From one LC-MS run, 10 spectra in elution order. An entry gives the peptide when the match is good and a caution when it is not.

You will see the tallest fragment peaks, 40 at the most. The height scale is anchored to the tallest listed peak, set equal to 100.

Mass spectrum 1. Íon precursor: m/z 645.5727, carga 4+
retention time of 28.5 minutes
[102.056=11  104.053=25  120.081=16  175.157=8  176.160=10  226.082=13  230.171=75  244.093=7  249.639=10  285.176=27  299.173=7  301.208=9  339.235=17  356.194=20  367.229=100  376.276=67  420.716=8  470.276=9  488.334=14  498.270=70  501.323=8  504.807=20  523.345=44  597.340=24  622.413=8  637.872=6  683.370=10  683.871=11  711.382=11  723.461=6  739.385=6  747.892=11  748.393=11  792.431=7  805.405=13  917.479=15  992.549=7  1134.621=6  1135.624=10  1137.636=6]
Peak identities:
* 376.276 = y1 +K(tmt)
* 523.345 = y2 +F
* 622.413 = y3 +V
* 723.461 = y4 +T
* 504.807 = y6++ +RE
* 683.370 = y9++ +NQD
* 747.892 = y10++ +E
* 805.405 = y11++ +D
* 367.229 = b1 +(tmt)-H
* 498.270 = b2 +M
* 249.639 = b2++
* 597.340 = b3 +V
* 299.173 = b3++
* 711.382 = b4 +N
* 356.194 = b4++
* 420.716 = b5++ +E
* 739.385 = y10-NH3++
* 339.235 = a1
* 470.276 = a2
* 226.082 = internal-NE-H2O
* 244.093 = internal-NE
* 102.056 = immonium E
* 104.053 = immonium M
* 120.081 = immonium F
* 230.171 = tag ion
* 683.871 = y9++ iso1
* 748.393 = y10++ iso1
Interpretation: (tmt)-HMVNEEDENQDRETVFK(tmt) selected as M+1
How sure: 99%
Could also be: -
PTMs: a TMT 6/10/11-plex tag on the N-terminus and a TMT 6/10/11-plex tag on K17 | Chemical formula: C103[13C]8H174N28[15N]2O38S | Calculated monoisotopic mass: 2577.2535 Da | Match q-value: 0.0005 | Protein: Nexilin (Nexn, Q7TPW1) | Measured neutral mass: 2578.262 Da (M+1 peak) | Order taken from the database: N9-D11, R12-E13

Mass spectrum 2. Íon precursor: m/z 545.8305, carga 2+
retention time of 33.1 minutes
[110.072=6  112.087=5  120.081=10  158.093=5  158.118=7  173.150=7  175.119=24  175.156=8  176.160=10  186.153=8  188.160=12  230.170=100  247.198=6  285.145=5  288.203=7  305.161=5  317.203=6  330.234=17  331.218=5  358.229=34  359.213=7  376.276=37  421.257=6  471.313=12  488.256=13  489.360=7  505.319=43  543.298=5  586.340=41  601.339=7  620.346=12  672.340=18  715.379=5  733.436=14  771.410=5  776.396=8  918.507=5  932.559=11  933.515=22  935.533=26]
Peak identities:
* 175.119 = y1 +R
* 620.346 = y5
* 733.436 = y6 +L
* 358.229 = b1 +(tmt)-Q
* 471.313 = b2 +L
* 158.093 = y1-NH3
* 330.234 = a1
* 112.087 = immonium R-NH3
* 120.081 = immonium F
* 230.170 = tag ion
Interpretation: (tmt)-QLAVFQR
How sure: 30%
Could also be: (tmt)-QIAW(kyn)ALR (confidence 25%); another sequence or form (confidence 45%)
Measured neutral mass: 1089.646 Da

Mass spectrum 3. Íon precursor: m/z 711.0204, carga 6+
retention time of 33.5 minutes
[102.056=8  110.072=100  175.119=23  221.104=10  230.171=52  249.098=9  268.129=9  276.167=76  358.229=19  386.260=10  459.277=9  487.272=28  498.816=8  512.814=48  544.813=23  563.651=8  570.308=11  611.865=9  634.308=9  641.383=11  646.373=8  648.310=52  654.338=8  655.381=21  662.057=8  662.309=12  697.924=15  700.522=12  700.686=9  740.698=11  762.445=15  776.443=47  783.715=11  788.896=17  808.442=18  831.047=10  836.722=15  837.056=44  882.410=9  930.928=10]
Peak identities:
* 175.119 = y1 +R
* 276.167 = y2 +T
* 648.310 = y5 +GWE
* 788.896 = y11++
* 654.338 = y14+++ +VER
* 836.722 = y18+++
* 882.410 = y19+++ +H
* 358.229 = b1 +(tmt)-Q
* 487.272 = b2 +E
* 634.308 = b3 +M(ox)
* 544.813 = b5++ +PK(tmt)
* 808.442 = b10++
* 570.308 = b3-CH4SO
* 459.277 = a2
* 102.056 = immonium E
* 110.072 = immonium H
* 230.171 = tag ion
* 837.056 = y18+++ iso1
Interpretation: (tmt)-QEM(ox)PK(tmt)PTSLEHC(cam)EEEVERPTEEK(tmt)DGWETR selected as M+1
How sure: 90%
Could also be: -
PTMs: a TMT 6/10/11-plex tag on the N-terminus, oxidation on M3, a TMT 6/10/11-plex tag on K5, carbamidomethylation on C12 and a TMT 6/10/11-plex tag on K23 | Chemical formula: C172[13C]12H290N45[15N]3O63S2 | Calculated monoisotopic mass: 4259.0719 Da | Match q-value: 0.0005 | Protein: Cardiomyopathy-associated protein 5 (Cmya5, Q70KF4) | Measured neutral mass: 4260.079 Da (M+1 peak) | Order taken from the database: P4-K5, P6-E10, C12-E15, V16-R18, P19-D24, G25-E27

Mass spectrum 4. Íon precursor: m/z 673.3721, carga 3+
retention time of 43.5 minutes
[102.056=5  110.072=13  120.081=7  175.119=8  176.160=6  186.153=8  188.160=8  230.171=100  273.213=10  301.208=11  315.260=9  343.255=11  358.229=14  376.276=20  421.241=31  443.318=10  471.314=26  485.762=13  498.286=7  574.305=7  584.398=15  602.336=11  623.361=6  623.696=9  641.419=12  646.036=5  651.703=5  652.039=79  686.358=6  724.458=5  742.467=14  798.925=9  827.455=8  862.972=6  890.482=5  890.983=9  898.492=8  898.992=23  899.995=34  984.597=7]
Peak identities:
* 376.276 = y1 +K(tmt)
* 602.336 = y3 +D(-h2o)E
* 301.208 = b1 +(tmt)-A
* 358.229 = b2 +G
* 471.314 = b3 +L
* 584.398 = b4 +L
* 641.419 = b5 +G
* 742.467 = b6 +T
* 984.597 = b8 +LE
* 724.458 = b6-H2O
* 273.213 = a1
* 443.318 = a3
* 652.039 = prec-CH4SO+++
* 102.056 = immonium E
* 230.171 = tag ion
Interpretation: (tmt)-AGLLGTLEEM(ox)RD(-h2o)EK(tmt)
How sure: 75%
Could also be: (tmt)-AGLLGTLEEM(ox)RDE(-h2o)K(tmt) (confidence 10%); another sequence or form (confidence 15%)
Protein: Myosin-4 (Myh4, Q5SX39) | Measured neutral mass: 2017.094 Da

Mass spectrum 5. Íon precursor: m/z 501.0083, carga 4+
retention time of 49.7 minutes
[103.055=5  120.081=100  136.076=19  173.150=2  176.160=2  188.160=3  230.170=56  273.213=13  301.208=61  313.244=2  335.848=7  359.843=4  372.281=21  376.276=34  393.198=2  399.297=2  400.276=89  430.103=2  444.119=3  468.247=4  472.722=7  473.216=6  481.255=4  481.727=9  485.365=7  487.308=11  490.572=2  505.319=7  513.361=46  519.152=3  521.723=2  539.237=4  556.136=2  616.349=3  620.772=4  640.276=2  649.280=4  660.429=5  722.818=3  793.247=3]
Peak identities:
* 376.276 = y1 +K(tmt)
* 505.319 = y2 +E
* 539.237 = y6++
* 620.772 = y7++ +Y
* 301.208 = b1 +(tmt)-A
* 400.276 = b2 +V
* 513.361 = b3 +L
* 660.429 = b4 +F
* 487.308 = y2-H2O
* 616.349 = y3-NH3
* 273.213 = a1
* 372.281 = a2
* 485.365 = a3
* 120.081 = immonium F
* 136.076 = immonium Y
* 230.170 = tag ion
Interpretation: (tmt)-AVLFTYDQYQEK(tmt) plus a calcium ion in place of two protons (+37.947 Da), site not determined
How sure: 90%
Could also be: -
Measured neutral mass: 2000.004 Da

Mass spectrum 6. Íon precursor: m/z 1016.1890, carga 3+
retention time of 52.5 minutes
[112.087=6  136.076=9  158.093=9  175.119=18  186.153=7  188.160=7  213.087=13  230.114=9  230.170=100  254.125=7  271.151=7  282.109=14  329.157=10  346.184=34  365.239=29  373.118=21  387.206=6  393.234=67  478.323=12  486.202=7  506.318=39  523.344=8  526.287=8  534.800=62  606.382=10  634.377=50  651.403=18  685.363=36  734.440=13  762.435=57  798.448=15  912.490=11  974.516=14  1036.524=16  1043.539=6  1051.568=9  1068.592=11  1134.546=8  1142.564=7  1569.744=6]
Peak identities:
* 175.119 = y1 +R
* 346.184 = y3 +NG
* 685.363 = y6 +PLE
* 798.448 = y7 +L
* 1068.592 = y9 +NR
* 534.800 = y9++
* 1036.524 = y18++
* 1142.564 = y20++ +PD
* 393.234 = b1 +(tmt)-Y
* 506.318 = b2 +L
* 634.377 = b3 +Q
* 762.435 = b4 +Q
* 974.516 = b6 +PD
* 1134.546 = b7 +C(cam)
* 158.093 = y1-NH3
* 329.157 = y3-NH3
* 1051.568 = y9-NH3
* 526.287 = y9-NH3++
* 1569.744 = y14-NH3
* 365.239 = a1
* 478.323 = a2
* 606.382 = a3
* 734.440 = a4
* 213.087 = internal-PD
* 271.151 = internal-NR
* 373.118 = internal-PDC(cam)
* 387.206 = internal-C(cam)LL
* 486.202 = internal-PDC(cam)L
* 112.087 = immonium R-NH3
* 136.076 = immonium Y
* 230.170 = tag ion
Interpretation: (tmt)-YLQQPDC(cam)LLVGTNMDNRLPLENGR selected as M+1
How sure: 90%
Could also be: -
PTMs: a TMT 6/10/11-plex tag on the N-terminus and carbamidomethylation on C7 | Chemical formula: C127[13C]4H214N37[15N]O41S2 | Calculated monoisotopic mass: 3044.5375 Da | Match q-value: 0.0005 | Protein: Glycerol-3-phosphate phosphatase (Pgp, Q8CHP8) | Measured neutral mass: 3045.545 Da (M+1 peak) | Order taken from the database: P5-D6, L8-D15, N16-R17, P19-E21, N22-G23

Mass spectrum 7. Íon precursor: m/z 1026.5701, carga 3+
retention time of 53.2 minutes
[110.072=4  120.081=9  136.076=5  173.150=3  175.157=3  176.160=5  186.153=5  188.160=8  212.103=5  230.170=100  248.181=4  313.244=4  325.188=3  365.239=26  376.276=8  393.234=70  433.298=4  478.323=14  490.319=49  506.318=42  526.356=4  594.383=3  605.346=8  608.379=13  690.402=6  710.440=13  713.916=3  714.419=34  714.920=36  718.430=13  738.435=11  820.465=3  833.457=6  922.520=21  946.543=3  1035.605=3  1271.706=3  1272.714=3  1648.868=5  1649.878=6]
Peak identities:
* 376.276 = y1 +K(tmt)
* 433.298 = y2 +G
* 490.319 = y3 +G
* 605.346 = y4 +N(deam)
* 718.430 = y5 +L
* 833.457 = y6 +D
* 946.543 = y7 +L
* 1648.868 = y13
* 393.234 = b1 +(tmt)-Y
* 506.318 = b2 +L
* 690.402 = b4 +PS
* 608.379 = b7++ +PAK(tmt)
* 714.419 = b9++ +PD
* 365.239 = a1
* 478.323 = a2
* 212.103 = internal-PN
* 325.188 = internal-PNL
* 526.356 = internal-PAK(tmt)
* 710.440 = internal-PSPAK(tmt)
* 738.435 = internal-PAK(tmt)PD
* 136.076 = immonium Y
* 230.170 = tag ion
* 714.920 = b9++ iso1
* 1649.878 = y13 iso1
Interpretation: (tmt)-YLPSPAK(tmt)PDPNLYNTLDLN(deam)GGK(tmt) selected as M+2
How sure: 85%
Could also be: another sequence or form (confidence 15%)
PTMs: a TMT 6/10/11-plex tag on the N-terminus, a TMT 6/10/11-plex tag on K7, deamidation on N19 and a TMT 6/10/11-plex tag on K22 | Chemical formula: C132[13C]12H226N29[15N]3O41 | Calculated monoisotopic mass: 3074.6897 Da | Protein: Band 3 anion transport protein (Slc4a1, P04919) | Measured neutral mass: 3076.688 Da (M+2 peak) | Order taken from the database: P3-S4, P5-K7, P8-D9, P10-T15

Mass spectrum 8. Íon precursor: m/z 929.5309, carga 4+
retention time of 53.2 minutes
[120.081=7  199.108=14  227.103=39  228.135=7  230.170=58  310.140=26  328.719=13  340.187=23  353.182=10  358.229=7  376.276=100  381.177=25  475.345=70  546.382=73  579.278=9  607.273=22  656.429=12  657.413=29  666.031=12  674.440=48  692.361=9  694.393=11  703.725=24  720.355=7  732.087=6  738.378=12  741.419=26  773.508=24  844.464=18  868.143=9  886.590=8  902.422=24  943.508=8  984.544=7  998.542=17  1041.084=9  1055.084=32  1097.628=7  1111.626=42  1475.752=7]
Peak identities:
* 376.276 = y1 +K(tmt)
* 475.345 = y2 +V
* 546.382 = y3 +A
* 674.440 = y4 +Q
* 773.508 = y5 +V
* 886.590 = y6 +L
* 358.229 = b1 +(tmt)-Q
* 902.422 = b5
* 1475.752 = b8 +TK(tmt)D
* 738.378 = b8++
* 998.542 = b10++ +K(tmt)Y
* 666.031 = b10+++
* 1055.084 = b11++ +L
* 703.725 = b11+++
* 1111.626 = b12++ +L
* 741.419 = b12+++
* 844.464 = b15+++ +PPD
* 868.143 = b16+++ +A
* 943.508 = b18+++ +PE
* 656.429 = y4-H2O
* 657.413 = y4-NH3
* 199.108 = internal-PE-CO
* 227.103 = internal-PE
* 228.135 = internal-VQ
* 310.140 = internal-PPD
* 340.187 = internal-PEL
* 381.177 = internal-PPDA
* 607.273 = internal-PPDAPE
* 230.170 = tag ion
Interpretation: (tmt)-QNWEDTK(tmt)DK(tmt)YLLPPDAPELVQAVK(tmt) selected as M+1
How sure: 99%
Could also be: -
PTMs: a TMT 6/10/11-plex tag on the N-terminus, a TMT 6/10/11-plex tag on K7, a TMT 6/10/11-plex tag on K9 and a TMT 6/10/11-plex tag on K24 | Chemical formula: C159[13C]16H277N35[15N]4O48 | Calculated monoisotopic mass: 3713.0851 Da | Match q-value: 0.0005 | Measured neutral mass: 3714.094 Da (M+1 peak) | Order taken from the database: N2-D5, T6-D8, K9-Y10, P13-D15, P17-E18

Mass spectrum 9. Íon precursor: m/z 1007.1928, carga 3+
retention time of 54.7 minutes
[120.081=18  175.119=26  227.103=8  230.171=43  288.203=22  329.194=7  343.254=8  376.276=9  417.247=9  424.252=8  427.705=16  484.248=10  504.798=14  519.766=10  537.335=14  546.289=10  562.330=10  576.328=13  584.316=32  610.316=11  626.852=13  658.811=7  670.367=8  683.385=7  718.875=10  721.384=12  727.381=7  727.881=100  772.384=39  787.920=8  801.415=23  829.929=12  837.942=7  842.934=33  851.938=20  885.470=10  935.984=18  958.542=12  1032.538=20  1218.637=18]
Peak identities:
* 175.119 = y1 +R
* 288.203 = y2 +L
* 417.247 = y3 +E
* 546.289 = y4 +E
* 772.384 = y6 +PE
* 885.470 = y7 +I
* 1032.538 = y8 +F
* 1218.637 = y10 +SV
* 504.798 = b5++
* 576.328 = b6++ +E(me)
* 626.852 = b7++ +T
* 670.367 = b8++ +S
* 727.881 = b9++ +D
* 801.415 = b10++ +F
* 851.938 = b11++ +T
* 718.875 = b9-H2O++
* 842.934 = b11-H2O++
* 935.984 = b13-H2O++
* 227.103 = internal-PE
* 120.081 = immonium F
* 230.171 = tag ion
Interpretation: (tmt)-NK(tmt)YGSE(me)TSDFTVSVFIPEEELR
How sure: 90%
Could also be: -
PTMs: a TMT 6/10/11-plex tag on the N-terminus, a TMT 6/10/11-plex tag on K2 and methylation on E6 | Chemical formula: C130[13C]8H213N29[15N]2O44 | Calculated monoisotopic mass: 3018.5592 Da | Precursor mass error: -0.9 ppm | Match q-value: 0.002 | Protein: Myomesin-1 (Myom1, Q62234) | Measured neutral mass: 3018.557 Da | Order taken from the database: N1-S5, S13-V14, P17-E18

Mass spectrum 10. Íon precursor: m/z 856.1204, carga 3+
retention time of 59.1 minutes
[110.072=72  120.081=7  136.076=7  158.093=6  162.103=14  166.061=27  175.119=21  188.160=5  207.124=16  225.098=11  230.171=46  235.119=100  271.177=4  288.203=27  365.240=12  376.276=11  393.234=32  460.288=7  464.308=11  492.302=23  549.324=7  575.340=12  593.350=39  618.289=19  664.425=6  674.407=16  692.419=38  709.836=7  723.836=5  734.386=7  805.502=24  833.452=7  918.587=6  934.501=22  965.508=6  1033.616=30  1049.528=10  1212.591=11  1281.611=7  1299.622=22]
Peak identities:
* 175.119 = y1 +R
* 288.203 = y2 +L
* 734.386 = y5 +VW(diox)E
* 833.452 = y6 +V
* 934.501 = y7 +T
* 1049.528 = y8 +D
* 1212.591 = y9 +Y
* 1299.622 = y10 +S
* 393.234 = b1 +(tmt)-Y
* 492.302 = b2 +V
* 593.350 = b3 +T
* 692.419 = b4 +V
* 805.502 = b5 +L
* 918.587 = b6 +L
* 1033.616 = b7 +D
* 158.093 = y1-NH3
* 271.177 = y2-NH3
* 618.289 = y4-NH3
* 1281.611 = y10-H2O
* 709.836 = y11-H2O++
* 575.340 = b3-H2O
* 674.407 = b4-H2O
* 365.240 = a1
* 464.308 = a2
* 664.425 = a4
* 207.124 = internal-PH-CO
* 225.098 = internal-HS
* 235.119 = internal-PH
* 110.072 = immonium H
* 136.076 = immonium Y
* 230.171 = tag ion
Interpretation: (tmt)-YVTVLLDPHSYDTVVW(diox)ELR
How sure: 85%
Could also be: another sequence or form (confidence 15%)
PTMs: a TMT 6/10/11-plex tag on the N-terminus and dioxidation on W16 | Chemical formula: C116[13C]4H181N26[15N]O35 | Calculated monoisotopic mass: 2565.3318 Da | Precursor mass error: +2.9 ppm | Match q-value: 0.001 | Protein: Prostacyclin synthase (Ptgis, O35074) | Measured neutral mass: 2565.339 Da | Order taken from the database: P8-H9, V15-E17

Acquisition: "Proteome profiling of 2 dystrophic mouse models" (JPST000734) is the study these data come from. Derived from Mus musculus. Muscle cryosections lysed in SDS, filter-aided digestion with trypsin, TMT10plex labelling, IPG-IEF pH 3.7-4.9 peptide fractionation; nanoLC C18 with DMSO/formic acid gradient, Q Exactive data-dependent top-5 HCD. Sample details: strain: C57BL/6 background; material: tibialis anterior muscle; health: mixed: healthy and Duchenne muscular dystrophy models; multiplexed genotypes: wild type, mdx, mdx52 (3 mice each); fraction: IEF fraction 45. Proteolytic enzyme: trypsin. Instrument: Q Exactive (fragmentation by HCD).